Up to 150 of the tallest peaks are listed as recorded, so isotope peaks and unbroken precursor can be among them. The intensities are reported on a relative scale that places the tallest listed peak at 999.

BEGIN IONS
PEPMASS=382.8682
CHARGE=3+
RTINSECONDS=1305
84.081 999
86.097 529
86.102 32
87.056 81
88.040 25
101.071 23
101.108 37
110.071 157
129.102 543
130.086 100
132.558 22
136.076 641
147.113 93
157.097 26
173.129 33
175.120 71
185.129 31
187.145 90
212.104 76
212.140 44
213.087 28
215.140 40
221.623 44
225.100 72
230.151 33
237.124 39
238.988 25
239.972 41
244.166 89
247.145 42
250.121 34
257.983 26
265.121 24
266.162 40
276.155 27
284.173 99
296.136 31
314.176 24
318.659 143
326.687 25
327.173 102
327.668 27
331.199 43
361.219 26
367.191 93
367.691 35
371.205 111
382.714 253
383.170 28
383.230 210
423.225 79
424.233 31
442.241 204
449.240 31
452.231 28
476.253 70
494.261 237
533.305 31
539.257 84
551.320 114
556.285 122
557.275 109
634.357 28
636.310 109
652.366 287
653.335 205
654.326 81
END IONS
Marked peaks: 147.113 = y1; 284.173 = y2; 371.205 = y3; 442.241 = y4; 221.623 = y4^2; 556.285 = y5; 653.335 = y6; 327.173 = y6^2; 230.151 = b2; 331.199 = b3; 494.261 = b4; 129.102 = y1-H2O; 130.086 = y1-NH3; 266.162 = y2-H2O; 424.233 = y4-H2O; 539.257 = y5-NH3; 636.310 = y6-NH3; 318.659 = y6-NH3^2; 212.140 = b2-H2O; 314.176 = b3-NH3; 157.097 = b3-H2O^2; 476.253 = b4-H2O; 101.108 = a1; 212.104 = PN internal; 225.100 = SH internal; 237.124 = TY-CO internal; 265.121 = TY internal; 296.136 = ASH internal; 84.081 = immonium K-NH3; 87.056 = immonium N; 110.071 = immonium H; 136.076 = immonium Y
Sequences that fit:
* KTTYPNASHK [0.99]
Modifications: none
Explained intensity: 63%
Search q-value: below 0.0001
Species: Drosophila melanogaster
Neutral mass: 1145.583 Da
Stretches of unproven order: K1-T2

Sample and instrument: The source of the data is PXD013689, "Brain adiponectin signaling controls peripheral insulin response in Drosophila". The specimen is from Drosophila melanogaster. Anti-Myc µMACS immunoprecipitation from whole larval lysate, SDS elution, trypsin digestion, nanoLC-MS/MS on EASY-nLC 1000 with Q Exactive Plus; Mascot/Proline identification, spectral-count quantification with an edgeR negative-binomial test. Recorded for this sample: material: whole larvae lysate; extract: anti-Myc immunoprecipitation. The proteins underwent trypsin digestion.